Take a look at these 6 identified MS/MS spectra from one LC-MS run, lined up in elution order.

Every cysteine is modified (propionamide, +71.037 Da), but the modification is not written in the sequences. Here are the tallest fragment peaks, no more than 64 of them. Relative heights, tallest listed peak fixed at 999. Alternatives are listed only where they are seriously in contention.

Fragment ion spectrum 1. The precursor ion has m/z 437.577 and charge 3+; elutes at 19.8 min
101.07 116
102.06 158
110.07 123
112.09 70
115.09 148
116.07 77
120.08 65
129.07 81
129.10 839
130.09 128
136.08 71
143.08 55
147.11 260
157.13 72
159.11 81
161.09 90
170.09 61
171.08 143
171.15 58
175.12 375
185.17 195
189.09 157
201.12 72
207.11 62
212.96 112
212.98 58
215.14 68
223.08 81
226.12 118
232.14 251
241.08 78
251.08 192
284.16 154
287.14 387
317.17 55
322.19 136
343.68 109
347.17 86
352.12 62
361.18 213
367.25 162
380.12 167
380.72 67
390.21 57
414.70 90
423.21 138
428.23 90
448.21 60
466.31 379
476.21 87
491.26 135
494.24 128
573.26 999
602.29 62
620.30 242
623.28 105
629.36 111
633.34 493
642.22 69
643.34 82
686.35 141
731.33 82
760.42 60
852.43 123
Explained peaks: 175.12: y1 +R, 390.21: y3 +TN, 491.26: y4 +T, 620.30: y5 +E, 423.21: y7++ +PQ, 367.25: b3 +RPL, 466.31: b4 +V, 602.29: y5-H2O, 731.33: y6-NH3, 414.70: y7-NH3++, 101.07: immonium Q, 102.06: immonium E, 112.09: immonium R-NH3
Sequence: RPLVPQETTNR (prob. 0.99)
Calculated mass: 1309.7102 Da
Backbone bonds with an ion: 6 of 10
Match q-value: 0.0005
From protein: Coiled-coil and C2 domain-containing protein 1B (CC2D1B, F1N7R5)
Neutral mass: 1309.709 Da
Residues whose order the peaks leave open: R1-L3, P5-Q6, T9-N10
Another precursor seems to contribute: STLPDADR/2 at m/z 437.72, with 189.09: b2, 361.18: y3, 476.21: y4, 573.26: y5, 686.35: y6

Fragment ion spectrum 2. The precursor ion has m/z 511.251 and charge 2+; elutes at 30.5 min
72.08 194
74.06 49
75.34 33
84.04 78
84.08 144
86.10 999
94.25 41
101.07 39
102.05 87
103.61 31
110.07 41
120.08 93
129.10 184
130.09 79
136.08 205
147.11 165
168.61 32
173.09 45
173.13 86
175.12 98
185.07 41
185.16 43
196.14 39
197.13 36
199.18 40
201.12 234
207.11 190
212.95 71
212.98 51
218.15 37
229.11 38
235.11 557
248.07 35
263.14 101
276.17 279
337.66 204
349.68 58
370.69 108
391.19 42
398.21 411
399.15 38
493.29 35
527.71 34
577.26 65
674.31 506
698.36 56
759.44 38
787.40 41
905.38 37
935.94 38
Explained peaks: 175.12: y1 +R, 276.17: y2 +T, 391.19: y3 +D, 577.26: y5 +AD, 674.31: y6 +P, 337.66: y6++, 787.40: y7 +I, 235.11: b2 +YA, 207.11: a2, 399.15: int(PADD), 74.06: immonium T, 86.10: immonium L/I, 136.08: immonium Y
Sequence: YAIPADDTR (prob. 0.99)
Calculated mass: 1020.4876 Da
Backbone bonds with an ion: 6 of 8
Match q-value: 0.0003
From protein: Cyclin-G-associated kinase (GAK, F1MIB2)
Neutral mass: 1020.487 Da
Residues whose order the peaks leave open: Y1-A2, A5-D6

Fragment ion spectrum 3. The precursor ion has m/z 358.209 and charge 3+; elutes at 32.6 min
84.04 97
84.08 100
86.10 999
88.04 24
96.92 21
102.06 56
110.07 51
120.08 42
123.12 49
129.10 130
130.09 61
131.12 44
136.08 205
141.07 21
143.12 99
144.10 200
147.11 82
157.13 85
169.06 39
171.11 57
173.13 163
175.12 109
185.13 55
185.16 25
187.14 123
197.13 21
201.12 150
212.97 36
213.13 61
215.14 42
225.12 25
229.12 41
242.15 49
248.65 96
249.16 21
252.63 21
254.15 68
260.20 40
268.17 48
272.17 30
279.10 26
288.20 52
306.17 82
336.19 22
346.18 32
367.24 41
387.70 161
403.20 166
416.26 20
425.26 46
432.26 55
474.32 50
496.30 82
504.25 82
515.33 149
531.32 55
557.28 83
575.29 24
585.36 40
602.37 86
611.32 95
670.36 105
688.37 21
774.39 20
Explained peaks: 175.12: y1 +R, 346.18: y3 +GN, 403.20: y4 +G, 504.25: y5 +T, 252.63: y5++, 575.29: y6 +A, 688.37: y7 +L, 171.11: b2 +VA, 272.17: b3 +T, 557.28: y6-H2O, 670.36: y7-H2O, 254.15: b3-H2O, 367.24: b4-H2O, 143.12: a2, 86.10: immonium L/I
Sequence: VATILATGGNR (prob. 0.99)
Calculated mass: 1071.6037 Da
Backbone bonds with an ion: 8 of 10
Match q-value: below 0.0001
From protein: Growth hormone inducible transmembrane protein (GHITM, Q3SZK3)
Neutral mass: 1071.605 Da
Residues whose order the peaks leave open: V1-A2, G9-N10
Another precursor seems to contribute: EGIYDAHIR/3 at m/z 358.52, with 288.20: y2, 425.26: y3, 496.30: y4, 611.32: y5, 774.39: y6

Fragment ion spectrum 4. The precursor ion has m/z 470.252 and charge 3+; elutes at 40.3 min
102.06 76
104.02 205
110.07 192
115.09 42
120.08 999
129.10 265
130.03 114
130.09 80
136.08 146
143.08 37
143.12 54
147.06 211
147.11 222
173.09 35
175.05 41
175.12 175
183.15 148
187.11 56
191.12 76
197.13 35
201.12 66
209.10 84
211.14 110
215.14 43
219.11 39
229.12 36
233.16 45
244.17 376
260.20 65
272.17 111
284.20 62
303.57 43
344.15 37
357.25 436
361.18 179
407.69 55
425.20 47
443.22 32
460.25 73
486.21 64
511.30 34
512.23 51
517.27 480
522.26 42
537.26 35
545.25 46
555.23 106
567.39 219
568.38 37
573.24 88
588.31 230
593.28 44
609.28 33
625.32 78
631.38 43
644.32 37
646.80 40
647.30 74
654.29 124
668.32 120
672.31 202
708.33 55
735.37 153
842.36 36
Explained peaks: 147.11: y1 +K, 260.20: y2 +L, 357.25: y3 +P, 567.39: y5 +PL, 284.20: y5++, 425.20: b3 +CLH, 512.23: b4 +S, 668.32: b6 +VG, 842.36: b7 +C, 129.10: y1-H2O, 130.09: y1-NH3, 593.28: b5-H2O, 147.06: a1, 110.07: immonium H
Sequence: CLHSVGCPLPLK (prob. 0.99)
Calculated mass: 1407.7367 Da
Backbone bonds with an ion: 7 of 11
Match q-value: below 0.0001
From protein: Phosphoenolpyruvate carboxykinase, cytosolic [GTP] (PCK1, Q8HYZ4)
Neutral mass: 1407.734 Da
Residues whose order the peaks leave open: C1-H3, V5-G6, P8-L9

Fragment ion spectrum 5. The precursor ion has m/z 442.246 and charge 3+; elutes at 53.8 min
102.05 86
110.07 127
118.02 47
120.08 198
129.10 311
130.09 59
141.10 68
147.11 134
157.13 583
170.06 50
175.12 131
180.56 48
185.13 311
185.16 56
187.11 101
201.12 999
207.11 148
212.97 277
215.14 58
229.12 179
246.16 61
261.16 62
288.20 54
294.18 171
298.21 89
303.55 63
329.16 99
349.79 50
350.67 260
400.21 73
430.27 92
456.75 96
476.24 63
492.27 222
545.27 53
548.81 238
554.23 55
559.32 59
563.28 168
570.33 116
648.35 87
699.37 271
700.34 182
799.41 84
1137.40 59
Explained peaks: 147.11: y1 +K, 261.16: y2 +N, 476.24: y4 +SQ, 563.28: y5 +S, 700.34: y6 +H, 350.67: y6++, 799.41: y7 +V, 400.21: y7++, 456.75: y8++ +L, 492.27: y9++ +A, 548.81: y10++ +L, 229.12: b2 +DI, 129.10: y1-H2O, 130.09: y1-NH3, 545.27: y5-H2O, 201.12: a2, 157.13: int(LA-CO), 185.13: int(LA), 298.21: int(ILA), 110.07: immonium H
Sequence: DILALVHSSQNK (prob. 0.99)
Calculated mass: 1323.7147 Da
Backbone bonds with an ion: 9 of 11
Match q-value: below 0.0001
From protein: Unconventional myosin-VIIb (MYO7B, A0AAA9T0J5)
Neutral mass: 1323.716 Da
Residues whose order the peaks leave open: D1-I2, S9-Q10

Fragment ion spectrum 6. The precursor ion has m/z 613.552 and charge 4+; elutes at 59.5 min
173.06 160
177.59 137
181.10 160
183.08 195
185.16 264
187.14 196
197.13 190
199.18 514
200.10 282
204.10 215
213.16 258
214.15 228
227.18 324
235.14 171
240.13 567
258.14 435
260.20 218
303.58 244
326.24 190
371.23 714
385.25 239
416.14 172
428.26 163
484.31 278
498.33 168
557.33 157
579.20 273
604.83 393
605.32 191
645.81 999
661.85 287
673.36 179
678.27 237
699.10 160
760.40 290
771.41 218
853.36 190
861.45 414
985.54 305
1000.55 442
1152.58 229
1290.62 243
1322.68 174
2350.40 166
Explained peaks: 260.20: y2 +LK, 673.36: y5 +FEH, 760.40: y6 +S, 861.45: y7 +T, 1290.62: y11, 645.81: y11++, 258.14: b3 +ASV, 371.23: b4 +L, 484.31: b5 +I, 240.13: b3-H2O, 326.24: int(VLI), 416.14: int(GDQD)
Sequence: ASVLIVYGDQDPM(+15.99)GQTSFEHLK (prob. 0.90)
Calculated mass: 2450.1788 Da
Backbone bonds with an ion: 8 of 21
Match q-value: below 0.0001
From protein: Putative protein-lysine deacylase ABHD14B (ABHD14B, A7YY28)
Neutral mass: 2450.179 Da
Residues whose order the peaks leave open: A1-V3, V6-D11, P12-Q15, F18-H20, L21-K22

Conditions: The specimen is from Bos taurus. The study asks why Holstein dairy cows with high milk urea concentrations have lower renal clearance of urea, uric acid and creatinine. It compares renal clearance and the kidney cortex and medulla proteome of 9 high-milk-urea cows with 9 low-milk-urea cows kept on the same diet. Recorded for this sample: strain: German Holstein; material: kidney cortex and medulla; medium: total mixed ration, 15% crude protein. Protease for the digest: trypsin. Mass spectrometer: Q Exactive HF.